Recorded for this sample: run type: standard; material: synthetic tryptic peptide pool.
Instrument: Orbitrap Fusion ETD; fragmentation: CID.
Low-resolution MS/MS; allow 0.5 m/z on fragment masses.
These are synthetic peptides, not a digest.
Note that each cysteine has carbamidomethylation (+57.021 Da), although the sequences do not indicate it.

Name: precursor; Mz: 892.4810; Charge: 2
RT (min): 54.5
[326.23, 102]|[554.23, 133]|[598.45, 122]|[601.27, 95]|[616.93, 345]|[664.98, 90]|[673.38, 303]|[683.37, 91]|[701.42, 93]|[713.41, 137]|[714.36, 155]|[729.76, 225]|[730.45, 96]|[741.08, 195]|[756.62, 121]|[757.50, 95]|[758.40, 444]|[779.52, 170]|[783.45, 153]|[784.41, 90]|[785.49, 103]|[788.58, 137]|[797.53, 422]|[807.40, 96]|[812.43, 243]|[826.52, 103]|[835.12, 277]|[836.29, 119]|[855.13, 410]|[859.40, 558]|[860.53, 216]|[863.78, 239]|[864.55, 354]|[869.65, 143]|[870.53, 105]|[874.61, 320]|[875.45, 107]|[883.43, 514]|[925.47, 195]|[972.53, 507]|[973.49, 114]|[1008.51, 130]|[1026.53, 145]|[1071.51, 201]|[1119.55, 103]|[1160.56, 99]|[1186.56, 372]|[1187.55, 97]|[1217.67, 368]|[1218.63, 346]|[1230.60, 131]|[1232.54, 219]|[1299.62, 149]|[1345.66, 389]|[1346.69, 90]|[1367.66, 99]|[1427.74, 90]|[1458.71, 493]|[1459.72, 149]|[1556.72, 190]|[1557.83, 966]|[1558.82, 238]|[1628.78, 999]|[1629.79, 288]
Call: DVMLENFRNLLLVAH
Estimated confidence: 0.99
Chemical formula: C80H130N22O22S | Calculated monoisotopic mass: 1782.9451 Da | Precursor mass error: +1.3 ppm | Backbone bonds with an ion: 9 of 14 | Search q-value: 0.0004 | Cleavage: one end was not made by the enzyme
Identified fragments: 326.23 y3; 779.52 y7; 785.49 y13^2; 835.12 y14^2; 1119.55 b9; 1232.54 b10; 616.93 b10^2; 1345.66 b11; 673.38 b11^2; 1458.71 b12; 1557.83 b13; 1628.78 b14; 883.43 parent-H2O^2; 1346.69 b11+i; 1459.72 b12+i; 1558.82 b13+i; 1629.79 b14+i